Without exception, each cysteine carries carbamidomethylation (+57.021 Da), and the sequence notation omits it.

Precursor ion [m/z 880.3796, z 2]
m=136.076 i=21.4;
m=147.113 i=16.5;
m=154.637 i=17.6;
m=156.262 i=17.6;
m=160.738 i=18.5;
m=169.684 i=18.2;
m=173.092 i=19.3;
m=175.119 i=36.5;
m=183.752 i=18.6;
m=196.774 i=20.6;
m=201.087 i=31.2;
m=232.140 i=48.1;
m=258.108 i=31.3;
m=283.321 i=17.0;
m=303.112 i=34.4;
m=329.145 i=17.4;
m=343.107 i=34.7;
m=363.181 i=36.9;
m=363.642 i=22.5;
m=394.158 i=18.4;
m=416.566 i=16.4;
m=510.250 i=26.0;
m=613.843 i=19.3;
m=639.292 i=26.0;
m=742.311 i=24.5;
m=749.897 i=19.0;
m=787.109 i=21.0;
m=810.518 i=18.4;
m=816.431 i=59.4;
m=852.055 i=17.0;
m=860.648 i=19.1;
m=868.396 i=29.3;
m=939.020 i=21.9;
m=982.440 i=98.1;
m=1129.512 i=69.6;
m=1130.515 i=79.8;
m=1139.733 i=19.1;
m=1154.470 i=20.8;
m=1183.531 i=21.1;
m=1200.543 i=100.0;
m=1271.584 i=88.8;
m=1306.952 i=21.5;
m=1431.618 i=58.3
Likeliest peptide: AEQCAAFNTQEFMGR
Certainty: 99%
Mass error: -0.4 ppm
Share of listed intensity explained: 60%
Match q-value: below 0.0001
Taxon: Dicentrarchus labrax
Assignments:
173.092  a2
175.119  y1
201.087  b2
232.140  y2
258.108  internal-EQ
303.112  internal-CAA
329.145  b3
363.181  y3
510.250  y4
639.292  y5
868.396  y7
982.440  y8
1129.512  y9
1130.515  y9 iso1
1200.543  y10
1271.584  y11
1431.618  y12

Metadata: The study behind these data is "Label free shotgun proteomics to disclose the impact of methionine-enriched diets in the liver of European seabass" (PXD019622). The sample derives from Dicentrarchus labrax. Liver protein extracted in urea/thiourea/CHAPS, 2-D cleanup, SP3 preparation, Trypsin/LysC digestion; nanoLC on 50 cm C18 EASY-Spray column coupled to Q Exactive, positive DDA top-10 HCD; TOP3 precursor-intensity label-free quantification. Proteins were proteolysed with trypsin. The mass spectrometer used for acquisition was Q Exactive.